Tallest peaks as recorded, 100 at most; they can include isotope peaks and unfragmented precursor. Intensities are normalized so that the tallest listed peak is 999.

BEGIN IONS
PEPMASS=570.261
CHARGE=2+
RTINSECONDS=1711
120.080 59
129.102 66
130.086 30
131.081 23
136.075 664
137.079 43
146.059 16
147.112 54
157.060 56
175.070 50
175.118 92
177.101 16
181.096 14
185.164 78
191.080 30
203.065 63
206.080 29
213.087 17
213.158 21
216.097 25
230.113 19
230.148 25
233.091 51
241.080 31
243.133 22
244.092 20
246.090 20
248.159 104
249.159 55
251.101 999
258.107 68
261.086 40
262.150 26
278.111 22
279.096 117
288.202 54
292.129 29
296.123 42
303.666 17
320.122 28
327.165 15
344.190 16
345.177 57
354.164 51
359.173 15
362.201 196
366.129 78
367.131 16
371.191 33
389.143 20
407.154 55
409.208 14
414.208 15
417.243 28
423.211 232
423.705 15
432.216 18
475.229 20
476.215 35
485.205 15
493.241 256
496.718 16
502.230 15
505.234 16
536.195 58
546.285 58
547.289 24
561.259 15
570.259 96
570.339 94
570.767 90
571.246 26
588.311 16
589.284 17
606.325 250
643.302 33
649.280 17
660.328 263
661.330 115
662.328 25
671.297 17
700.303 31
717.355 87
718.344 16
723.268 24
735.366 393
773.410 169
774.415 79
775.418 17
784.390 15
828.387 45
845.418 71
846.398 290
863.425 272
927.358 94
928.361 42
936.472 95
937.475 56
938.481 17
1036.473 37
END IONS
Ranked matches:
1. LVGFC[Carbamidomethyl]DADSR (confidence 90%)
Modifications: carbamidomethylation on C5 | Theoretical neutral mass: 1138.5077 Da | Intensity explained: 7% | Bond coverage: 4 of 9 | Taxon: Caenorhabditis elegans
Annotated peaks:
570.259  precursor++
927.358  y8
175.118  y1
185.164  a2
120.080  imm. F
928.361  y8 isotope
417.243  b4
262.150  y2
723.268  y6
213.158  b2

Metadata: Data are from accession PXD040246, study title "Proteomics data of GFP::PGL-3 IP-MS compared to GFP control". Sample species: Caenorhabditis elegans. The peptides come from proteins digested with trypsin. Fragmentation: HCD; instrument: Orbitrap Exploris 480.